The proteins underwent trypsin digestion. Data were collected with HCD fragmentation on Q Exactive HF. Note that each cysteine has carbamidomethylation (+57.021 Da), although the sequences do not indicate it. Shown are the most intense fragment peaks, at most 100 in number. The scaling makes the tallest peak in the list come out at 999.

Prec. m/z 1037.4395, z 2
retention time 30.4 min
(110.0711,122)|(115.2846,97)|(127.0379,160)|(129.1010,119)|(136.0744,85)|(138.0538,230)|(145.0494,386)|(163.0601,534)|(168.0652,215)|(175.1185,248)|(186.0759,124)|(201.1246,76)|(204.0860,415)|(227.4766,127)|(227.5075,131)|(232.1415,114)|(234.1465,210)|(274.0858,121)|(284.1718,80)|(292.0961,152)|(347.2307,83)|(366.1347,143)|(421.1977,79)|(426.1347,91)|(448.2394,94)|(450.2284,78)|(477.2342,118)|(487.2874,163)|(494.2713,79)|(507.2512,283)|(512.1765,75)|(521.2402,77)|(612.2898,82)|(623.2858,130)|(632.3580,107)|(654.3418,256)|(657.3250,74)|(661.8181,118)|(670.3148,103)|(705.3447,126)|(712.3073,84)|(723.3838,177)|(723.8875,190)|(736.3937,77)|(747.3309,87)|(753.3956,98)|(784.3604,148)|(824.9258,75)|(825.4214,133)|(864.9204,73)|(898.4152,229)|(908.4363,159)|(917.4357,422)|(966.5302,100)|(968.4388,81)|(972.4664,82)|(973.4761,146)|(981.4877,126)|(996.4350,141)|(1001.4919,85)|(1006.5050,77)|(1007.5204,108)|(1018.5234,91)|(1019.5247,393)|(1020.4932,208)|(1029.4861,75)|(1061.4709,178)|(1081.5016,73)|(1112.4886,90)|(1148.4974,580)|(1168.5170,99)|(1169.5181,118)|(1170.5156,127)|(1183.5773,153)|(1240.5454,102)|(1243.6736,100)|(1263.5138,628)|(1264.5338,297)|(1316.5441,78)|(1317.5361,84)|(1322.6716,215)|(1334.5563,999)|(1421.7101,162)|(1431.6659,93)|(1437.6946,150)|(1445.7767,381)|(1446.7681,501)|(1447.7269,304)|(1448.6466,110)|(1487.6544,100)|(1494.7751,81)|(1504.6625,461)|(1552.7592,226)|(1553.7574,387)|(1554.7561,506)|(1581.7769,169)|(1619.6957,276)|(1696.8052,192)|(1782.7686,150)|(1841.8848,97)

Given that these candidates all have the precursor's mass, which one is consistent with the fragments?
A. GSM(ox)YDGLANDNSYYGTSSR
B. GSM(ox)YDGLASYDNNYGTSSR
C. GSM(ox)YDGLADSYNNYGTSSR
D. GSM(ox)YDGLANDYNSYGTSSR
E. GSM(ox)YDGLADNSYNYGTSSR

Candidate C.

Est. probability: 90%
Peaks accounted for: 136.0744 imm. Y, 175.1185 y1, 274.0858 b3-H2O, 292.0961 b3, 426.1347 M(ox)YD internal, 450.2284 y4, 507.2512 y5, 670.3148 y6, 747.3309 b8-CH4SO, 784.3604 y7, 898.4152 y8, 1061.4709 y9, 1148.4974 y10, 1263.5138 y11, 1316.5441 y12-H2O, 1317.5361 y12-NH3, 1334.5563 y12, 1487.6544 y14-NH3, 1504.6625 y14, 1619.6957 y15, 1782.7686 y16